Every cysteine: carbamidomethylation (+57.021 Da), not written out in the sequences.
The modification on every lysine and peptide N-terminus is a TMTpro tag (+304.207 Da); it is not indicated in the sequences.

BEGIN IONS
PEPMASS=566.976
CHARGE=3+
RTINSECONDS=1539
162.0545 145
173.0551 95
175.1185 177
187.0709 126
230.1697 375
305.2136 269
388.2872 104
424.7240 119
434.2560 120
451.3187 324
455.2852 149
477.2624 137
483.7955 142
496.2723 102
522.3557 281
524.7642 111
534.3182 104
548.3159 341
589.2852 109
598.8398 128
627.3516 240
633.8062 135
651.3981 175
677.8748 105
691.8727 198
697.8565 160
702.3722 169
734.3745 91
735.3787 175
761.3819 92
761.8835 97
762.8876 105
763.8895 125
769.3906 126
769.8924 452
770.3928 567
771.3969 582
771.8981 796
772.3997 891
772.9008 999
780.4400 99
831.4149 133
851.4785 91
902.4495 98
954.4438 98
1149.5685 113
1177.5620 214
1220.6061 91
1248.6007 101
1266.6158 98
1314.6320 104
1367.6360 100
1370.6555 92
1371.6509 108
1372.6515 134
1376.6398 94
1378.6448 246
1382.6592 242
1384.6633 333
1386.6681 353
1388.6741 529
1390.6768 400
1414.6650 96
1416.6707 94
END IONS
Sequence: ERQ(deam)EAEEAK, very strong
Formula: C59[13C]14H121N15[15N]4O26; Monoisotopic mass: 1697.9081 Da; Bonds covered: 6 of 8; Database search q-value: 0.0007; Protein: Moesin (MSN, P26038); Residues: 392-400; Protein's organism: Homo sapiens; Measured neutral mass: 1697.906 Da; Residues whose order the peaks leave open: R2-E4
Peak labels: 305.21 tag ion; 424.72 b4^2; 434.26 b1; 451.32 y1; 522.36 y2; 524.76 b6^2; 589.29 b7^2; 651.40 y3; 702.37 b3-NH3; 780.44 y4; 831.41 b4-NH3; 851.48 y5; 902.45 b5-NH3; 1149.57 a7; 1177.56 b7; 1220.61 a8; 1248.60 b8

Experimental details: organism=Homo sapiens. The digest was prepared with trypsin. Acquisition details: instrument Orbitrap Exploris 480, fragmentation HCD.